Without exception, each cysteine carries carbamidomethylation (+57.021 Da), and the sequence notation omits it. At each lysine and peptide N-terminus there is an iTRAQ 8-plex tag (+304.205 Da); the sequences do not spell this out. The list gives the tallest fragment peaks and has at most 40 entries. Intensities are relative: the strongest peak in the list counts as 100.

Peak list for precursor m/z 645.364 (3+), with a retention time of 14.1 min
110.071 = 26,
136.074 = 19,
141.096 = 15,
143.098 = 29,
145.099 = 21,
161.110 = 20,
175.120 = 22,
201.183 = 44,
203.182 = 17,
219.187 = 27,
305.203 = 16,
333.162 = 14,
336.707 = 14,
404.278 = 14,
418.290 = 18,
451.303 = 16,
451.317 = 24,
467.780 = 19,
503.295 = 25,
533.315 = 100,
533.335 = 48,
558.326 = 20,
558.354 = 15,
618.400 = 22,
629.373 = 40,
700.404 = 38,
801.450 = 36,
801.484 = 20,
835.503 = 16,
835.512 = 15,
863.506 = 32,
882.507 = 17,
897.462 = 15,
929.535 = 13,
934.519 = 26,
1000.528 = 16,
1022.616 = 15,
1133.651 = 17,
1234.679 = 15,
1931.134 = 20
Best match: RGTPFAAQTAAGNVIR
Certainty: very high
Other contenders: none in contention
PTMs: only the fixed ones
Molecular formula: C77[13C]7H140N27[15N]O24
Calculated mass: 1933.0800 Da
Backbone bonds with an ion: 8 of 15
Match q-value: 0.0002
Neutral mass: 1933.070 Da
Peaks accounted for:
* 175.12 = y1
* 558.33 = y5
* 629.37 = y6
* 700.40 = y7
* 801.45 = y8
* 863.51 = b5
* 467.78 = b6 2+
* 503.30 = b7 2+
* 1133.65 = b8
* 1234.68 = b9
* 835.51 = a5

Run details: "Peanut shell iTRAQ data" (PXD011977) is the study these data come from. The sample derives from Arachis hypogaea. The sample: run type: fraction series; material: shell; extract: high-pH reversed-phase peptide fraction; itraq channels: mixed treatment conditions. The proteins were cleaved with trypsin. Spectra from TripleTOF 5600.